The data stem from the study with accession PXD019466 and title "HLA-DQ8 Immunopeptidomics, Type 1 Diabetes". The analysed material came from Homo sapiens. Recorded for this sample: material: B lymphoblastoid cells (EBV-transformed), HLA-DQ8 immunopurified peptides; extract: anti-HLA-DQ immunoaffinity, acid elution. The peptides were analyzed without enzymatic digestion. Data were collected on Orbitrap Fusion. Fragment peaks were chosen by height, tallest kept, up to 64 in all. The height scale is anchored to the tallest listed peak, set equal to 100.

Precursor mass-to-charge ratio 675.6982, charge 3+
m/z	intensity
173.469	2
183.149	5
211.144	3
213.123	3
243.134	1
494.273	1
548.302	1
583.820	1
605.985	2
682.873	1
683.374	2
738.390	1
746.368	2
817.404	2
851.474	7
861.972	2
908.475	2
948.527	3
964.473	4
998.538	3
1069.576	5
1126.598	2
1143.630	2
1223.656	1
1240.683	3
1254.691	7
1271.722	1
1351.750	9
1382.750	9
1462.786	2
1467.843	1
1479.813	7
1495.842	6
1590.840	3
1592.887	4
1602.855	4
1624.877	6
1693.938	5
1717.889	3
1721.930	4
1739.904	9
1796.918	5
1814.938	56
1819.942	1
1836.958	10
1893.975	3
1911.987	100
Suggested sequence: IPPDQQRLIFAGKQLEDG (firm, 99%)
Modified residues: none; Chemical formula: C90H145N25O28; Intensity explained: 62%; Backbone bonds with an ion: 9 of 17; Precursor neutral mass: 2024.073 Da; Order not fixed by the main ion series: Q5-L8, G12-Q14, L15-G18
Explained peaks:
173.469	2	?
183.149	5	a2+
211.144	3	b2+
213.123	3	?
243.134	1	internal-LE
494.273	1	?
548.302	1	?
583.820	1	?
605.985	2	?
682.873	1	?
683.374	2	?
738.390	1	internal-PDQQRL
746.368	2	y7+
817.404	2	y8+
851.474	7	?
861.972	2	?
908.475	2	?
948.527	3	b8+
964.473	4	y9+
998.538	3	?
1069.576	5	?
1126.598	2	?
1143.630	2	?
1223.656	1	?
1240.683	3	?
1254.691	7	?
1271.722	1	?
1351.750	9	?
1382.750	9	?
1462.786	2	?
1467.843	1	?
1479.813	7	?
1495.842	6	?
1590.840	3	?
1592.887	4	b14+
1602.855	4	y14+
1624.877	6	?
1693.938	5	?
1717.889	3	y15+
1721.930	4	?
1739.904	9	?
1796.918	5	y16-H2O+
1814.938	56	y16+
1819.942	1	?
1836.958	10	?
1893.975	3	y17-H2O+
1911.987	100	y17+